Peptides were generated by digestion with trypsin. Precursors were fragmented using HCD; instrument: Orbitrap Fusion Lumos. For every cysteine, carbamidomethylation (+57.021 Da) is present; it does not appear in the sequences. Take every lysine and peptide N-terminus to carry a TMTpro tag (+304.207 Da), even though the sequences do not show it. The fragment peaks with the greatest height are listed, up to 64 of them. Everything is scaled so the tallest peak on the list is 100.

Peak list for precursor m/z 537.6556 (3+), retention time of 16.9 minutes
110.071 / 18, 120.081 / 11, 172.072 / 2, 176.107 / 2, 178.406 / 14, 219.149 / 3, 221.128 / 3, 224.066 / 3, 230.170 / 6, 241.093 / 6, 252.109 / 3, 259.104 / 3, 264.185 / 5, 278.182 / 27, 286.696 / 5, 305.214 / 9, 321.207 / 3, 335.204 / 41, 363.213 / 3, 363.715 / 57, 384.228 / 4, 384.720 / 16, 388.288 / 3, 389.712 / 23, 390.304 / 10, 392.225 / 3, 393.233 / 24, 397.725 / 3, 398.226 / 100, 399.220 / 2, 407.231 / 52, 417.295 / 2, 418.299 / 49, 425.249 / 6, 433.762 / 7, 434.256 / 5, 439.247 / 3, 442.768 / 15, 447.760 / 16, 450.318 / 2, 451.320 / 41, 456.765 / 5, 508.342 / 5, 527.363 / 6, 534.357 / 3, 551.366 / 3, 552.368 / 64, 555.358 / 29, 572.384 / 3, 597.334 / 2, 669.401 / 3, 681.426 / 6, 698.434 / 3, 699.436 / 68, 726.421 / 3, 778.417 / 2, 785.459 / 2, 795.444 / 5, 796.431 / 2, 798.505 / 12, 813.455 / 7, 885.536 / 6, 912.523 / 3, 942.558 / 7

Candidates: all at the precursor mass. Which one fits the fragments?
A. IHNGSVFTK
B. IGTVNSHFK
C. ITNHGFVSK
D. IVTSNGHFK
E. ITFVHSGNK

Choose A, IHNGSVFTK. Matched b and y ion counts: 18 for A, 3 for B, 3 for C, 3 for D and 3 for E.

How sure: 0.99
Fragment ions: 110.071 (imm(H)), 120.081 (imm(F)), 172.072 (internal-NG), 241.093 (internal-NGS-18), 252.109 (internal-HN), 259.104 (internal-NGS), 278.182 (b(2)^2), 305.214 (whole tag), 335.204 (b(3)^2), 363.715 (b(4)^2), 390.304 (a(1)), 398.226 (b(5)-18^2), 407.231 (b(5)^2), 418.299 (b(1)), 447.760 (b(6)-18^2), 451.320 (y(1)), 456.765 (b(6)^2), 527.363 (a(2)), 534.357 (y(2)-18), 552.368 (y(2)), 555.358 (b(2)), 597.334 (y(8)^2), 669.401 (b(3)), 681.426 (y(3)-18), 699.436 (y(3)), 726.421 (b(4)), 785.459 (a(5)), 795.444 (b(5)-18), 796.431 (b(5)-17), 798.505 (y(4)), 813.455 (b(5)), 885.536 (y(5)), 912.523 (b(6)), 942.558 (y(6))